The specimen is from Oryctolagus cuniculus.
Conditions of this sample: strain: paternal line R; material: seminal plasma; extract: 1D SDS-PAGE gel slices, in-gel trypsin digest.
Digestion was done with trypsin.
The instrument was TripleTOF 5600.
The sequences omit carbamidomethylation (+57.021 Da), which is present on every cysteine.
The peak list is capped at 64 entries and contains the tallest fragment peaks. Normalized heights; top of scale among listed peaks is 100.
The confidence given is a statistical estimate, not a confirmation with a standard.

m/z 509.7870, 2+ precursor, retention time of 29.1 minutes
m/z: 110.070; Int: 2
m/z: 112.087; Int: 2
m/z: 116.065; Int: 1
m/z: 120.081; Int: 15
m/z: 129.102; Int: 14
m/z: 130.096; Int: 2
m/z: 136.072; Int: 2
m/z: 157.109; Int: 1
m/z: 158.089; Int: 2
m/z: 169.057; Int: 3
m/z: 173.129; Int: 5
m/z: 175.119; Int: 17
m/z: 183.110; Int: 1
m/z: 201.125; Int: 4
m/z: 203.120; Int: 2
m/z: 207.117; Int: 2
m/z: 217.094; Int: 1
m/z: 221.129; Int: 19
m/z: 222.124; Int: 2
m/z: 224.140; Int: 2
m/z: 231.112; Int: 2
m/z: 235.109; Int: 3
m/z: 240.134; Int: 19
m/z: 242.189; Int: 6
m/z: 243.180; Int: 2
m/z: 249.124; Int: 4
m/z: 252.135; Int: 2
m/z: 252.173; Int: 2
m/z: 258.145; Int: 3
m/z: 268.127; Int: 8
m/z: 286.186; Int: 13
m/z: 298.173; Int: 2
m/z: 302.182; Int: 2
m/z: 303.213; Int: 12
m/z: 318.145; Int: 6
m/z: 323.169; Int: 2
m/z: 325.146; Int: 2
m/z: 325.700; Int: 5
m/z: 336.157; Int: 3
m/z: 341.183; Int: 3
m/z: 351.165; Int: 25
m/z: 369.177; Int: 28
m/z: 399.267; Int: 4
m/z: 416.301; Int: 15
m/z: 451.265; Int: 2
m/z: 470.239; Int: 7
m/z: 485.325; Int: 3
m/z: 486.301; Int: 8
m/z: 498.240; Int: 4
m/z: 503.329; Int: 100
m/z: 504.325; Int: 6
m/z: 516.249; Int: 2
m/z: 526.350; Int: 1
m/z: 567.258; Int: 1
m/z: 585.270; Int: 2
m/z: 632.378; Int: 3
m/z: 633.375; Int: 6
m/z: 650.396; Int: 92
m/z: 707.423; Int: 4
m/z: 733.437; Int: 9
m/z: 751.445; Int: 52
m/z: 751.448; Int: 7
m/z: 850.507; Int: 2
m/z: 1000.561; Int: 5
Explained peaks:
immonium R-NH3	112.09
immonium F	120.08
y1-H2O	157.11
b2	169.06
int VT-CO	173.13
y1	175.12
int VT	201.13
int FS-H2O	217.09
int TF-CO	221.13
int TF-H2O	231.11
int FS	235.11
a3	240.13
int TF	249.12
y4++	252.17
int GVT	258.15
b3	268.13
y2-NH3	286.19
y2	303.21
int TFS-H2O	318.15
y5++	325.70
int TFS	336.16
a4	341.18
b4-H2O	351.17
b4	369.18
y3-NH3	399.27
y3	416.30
y4-H2O	485.33
y4-NH3	486.30
b5-H2O	498.24
y4	503.33
b5	516.25
b6-H2O	585.27
y5-H2O	632.38
y5-NH3	633.38
y5	650.40
y6-H2O	733.44
y6	751.45
y7	850.51
Proposed peptide: [-17.0265]-QGVTFSLKR - 99%
PTMs: cyclisation to pyroglutamate on the N-terminus | Theoretical neutral mass: 1017.5607 Da | Precursor mass error: -1.3 ppm | Share of listed intensity explained: 86% | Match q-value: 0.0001 | Organism: Oryctolagus cuniculus | Precursor neutral mass: 1017.559 Da | Residues the ladder does not order: Q1-G2